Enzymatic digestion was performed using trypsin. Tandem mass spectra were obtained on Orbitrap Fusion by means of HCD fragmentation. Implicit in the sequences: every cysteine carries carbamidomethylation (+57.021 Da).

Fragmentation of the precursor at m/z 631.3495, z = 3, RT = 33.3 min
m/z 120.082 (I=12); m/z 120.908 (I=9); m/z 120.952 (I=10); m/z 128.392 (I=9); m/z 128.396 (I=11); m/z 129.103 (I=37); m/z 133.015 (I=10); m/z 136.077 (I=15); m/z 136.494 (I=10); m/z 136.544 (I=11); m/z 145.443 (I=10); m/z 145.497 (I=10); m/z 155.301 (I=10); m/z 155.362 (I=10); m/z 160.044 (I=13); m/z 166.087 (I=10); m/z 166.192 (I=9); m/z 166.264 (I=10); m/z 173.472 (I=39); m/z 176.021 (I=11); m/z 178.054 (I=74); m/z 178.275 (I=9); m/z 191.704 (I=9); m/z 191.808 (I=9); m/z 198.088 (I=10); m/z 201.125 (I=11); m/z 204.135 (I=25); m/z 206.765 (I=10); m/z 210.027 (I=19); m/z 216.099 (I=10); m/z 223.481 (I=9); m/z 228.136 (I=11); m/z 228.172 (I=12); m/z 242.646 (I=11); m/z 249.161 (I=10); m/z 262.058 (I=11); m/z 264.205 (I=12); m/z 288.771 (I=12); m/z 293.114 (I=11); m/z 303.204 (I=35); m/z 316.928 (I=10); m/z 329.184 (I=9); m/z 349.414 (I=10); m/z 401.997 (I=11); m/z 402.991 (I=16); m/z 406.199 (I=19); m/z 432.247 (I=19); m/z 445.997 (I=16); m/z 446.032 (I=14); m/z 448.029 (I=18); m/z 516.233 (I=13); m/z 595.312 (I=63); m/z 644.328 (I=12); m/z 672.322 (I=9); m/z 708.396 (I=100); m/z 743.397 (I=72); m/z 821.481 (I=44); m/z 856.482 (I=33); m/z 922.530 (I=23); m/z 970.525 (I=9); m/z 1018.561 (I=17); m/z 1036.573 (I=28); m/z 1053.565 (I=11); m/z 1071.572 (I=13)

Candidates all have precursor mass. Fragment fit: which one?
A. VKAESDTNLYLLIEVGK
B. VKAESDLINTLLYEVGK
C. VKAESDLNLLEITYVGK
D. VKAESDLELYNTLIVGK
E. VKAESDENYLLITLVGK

Answer: B
How many b and y ions match? 4 for A, 13 for B, 6 for C, 4 for D and 3 for E.

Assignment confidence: 0.99
Peak assignments:
| m/z | ion |
|---|---|
| 129.10 | y1-H2O |
| 136.08 | imm(Y) |
| 198.09 | internal NT-H2O |
| 204.14 | y2 |
| 216.10 | internal NT |
| 228.14 | internal IN |
| 228.17 | b2 |
| 293.11 | internal YE |
| 303.20 | y3 |
| 329.18 | internal KAE |
| 406.20 | internal LYE |
| 432.25 | y4 |
| 595.31 | y5 |
| 708.40 | y6 |
| 743.40 | b7 |
| 821.48 | y7 |
| 856.48 | b8 |
| 922.53 | y8 |
| 970.53 | b9 |
| 1018.56 | y9-H2O |
| 1036.57 | y9 |
| 1053.57 | b10-H2O |
| 1071.57 | b10 |